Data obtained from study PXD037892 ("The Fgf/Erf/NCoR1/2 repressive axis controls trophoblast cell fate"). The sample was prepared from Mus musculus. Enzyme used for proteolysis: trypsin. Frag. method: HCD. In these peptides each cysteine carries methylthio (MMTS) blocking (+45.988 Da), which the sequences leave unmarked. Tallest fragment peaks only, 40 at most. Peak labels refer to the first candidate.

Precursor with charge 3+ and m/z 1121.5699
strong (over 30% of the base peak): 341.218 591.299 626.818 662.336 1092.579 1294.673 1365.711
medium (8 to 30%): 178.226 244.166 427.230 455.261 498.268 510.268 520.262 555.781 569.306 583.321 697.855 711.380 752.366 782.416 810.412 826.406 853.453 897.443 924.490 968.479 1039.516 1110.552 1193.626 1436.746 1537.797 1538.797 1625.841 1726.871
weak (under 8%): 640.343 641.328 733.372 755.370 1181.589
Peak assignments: 244.166 y2 | 341.218 y3 | 455.261 y4 | 583.321 y5 | 711.380 y6 | 782.416 y7 | 853.453 y8 | 427.230 y8^2+ | 924.490 y9 | 498.268 y10^2+ | 1092.579 y11 | 1193.626 y12 | 1294.673 y13 | 1365.711 y14 | 1436.746 y15 | 1537.797 y16 | 569.306 b5 | 640.343 b6 | 755.370 b7 | 826.406 b8 | 897.443 b9 | 968.479 b10 | 1039.516 b11 | 1110.552 b12 | 1181.589 b13 | 510.268 internal PAAAAQ | 1538.797 y16 iso1
Interpretation: LAQQQAN(+0.98)AAAAAAAAAATATSTAATTPAAAAQQNPPK 90%
Chemical formula: C140H232N44O52; Calculated mass: 3361.6862 Da; Cleavages seen: 24 of 36; Source protein: F-box-like/WD repeat-containing protein TBL1X (Tbl1x, Q9QXE7); Position in protein: 103-139; Organism: Mus musculus; Neutral mass: 3361.688 Da